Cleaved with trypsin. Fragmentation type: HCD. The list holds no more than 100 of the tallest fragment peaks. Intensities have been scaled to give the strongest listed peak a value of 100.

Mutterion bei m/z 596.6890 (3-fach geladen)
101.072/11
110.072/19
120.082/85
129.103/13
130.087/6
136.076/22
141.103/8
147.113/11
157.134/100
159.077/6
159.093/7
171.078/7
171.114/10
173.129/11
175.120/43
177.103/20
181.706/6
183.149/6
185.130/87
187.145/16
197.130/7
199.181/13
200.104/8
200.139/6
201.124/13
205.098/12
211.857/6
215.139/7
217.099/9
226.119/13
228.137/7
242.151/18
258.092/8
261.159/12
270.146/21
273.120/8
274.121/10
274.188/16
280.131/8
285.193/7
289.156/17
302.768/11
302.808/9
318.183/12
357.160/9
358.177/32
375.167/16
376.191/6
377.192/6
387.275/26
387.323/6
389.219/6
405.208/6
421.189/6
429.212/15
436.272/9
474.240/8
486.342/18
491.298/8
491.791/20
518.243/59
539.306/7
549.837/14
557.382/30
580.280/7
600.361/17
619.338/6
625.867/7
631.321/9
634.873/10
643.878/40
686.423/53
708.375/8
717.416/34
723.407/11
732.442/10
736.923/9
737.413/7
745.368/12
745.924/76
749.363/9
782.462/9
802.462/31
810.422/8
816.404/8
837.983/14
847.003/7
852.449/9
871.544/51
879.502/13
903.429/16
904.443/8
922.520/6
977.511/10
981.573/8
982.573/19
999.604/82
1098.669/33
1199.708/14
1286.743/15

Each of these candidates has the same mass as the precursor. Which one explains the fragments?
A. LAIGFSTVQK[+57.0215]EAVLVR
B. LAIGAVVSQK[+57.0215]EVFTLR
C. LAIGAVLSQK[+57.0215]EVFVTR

A, which is LAIGFSTVQK[+57.0215]EAVLVR. For the b and y ions, the match counts are 20 for A, 7 for B and 6 for C.

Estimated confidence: fairly confident
Identified fragments:
| m/z | ion |
|---|---|
| 101.072 | imm(Q) |
| 120.082 | imm(F) |
| 157.134 | a2 |
| 171.114 | internal IG |
| 173.129 | internal TV-CO |
| 175.120 | y1 |
| 177.103 | internal GF-CO |
| 185.130 | b2 |
| 200.139 | internal VQ-CO |
| 201.124 | internal TV |
| 205.098 | internal GF |
| 228.137 | internal VQ |
| 242.151 | internal AIG |
| 274.188 | y2 |
| 318.183 | internal IGF |
| 387.275 | y3 |
| 389.219 | internal AIGF |
| 436.272 | y7++ |
| 486.342 | y4 |
| 491.298 | y8-H2O++ |
| 491.791 | y8-NH3++ |
| 549.837 | y9++ |
| 557.382 | y5 |
| 600.361 | y10++ |
| 634.873 | y11-H2O++ |
| 643.878 | y11++ |
| 686.423 | y6 |
| 717.416 | y12++ |
| 736.923 | y13-H2O++ |
| 737.413 | y13-NH3++ |
| 745.924 | y13++ |
| 802.462 | y14++ |
| 837.983 | y15++ |
| 871.544 | y7 |
| 981.573 | y8-H2O |
| 982.573 | y8-NH3 |
| 999.604 | y8 |
| 1098.669 | y9 |
| 1199.708 | y10 |
| 1286.743 | y11 |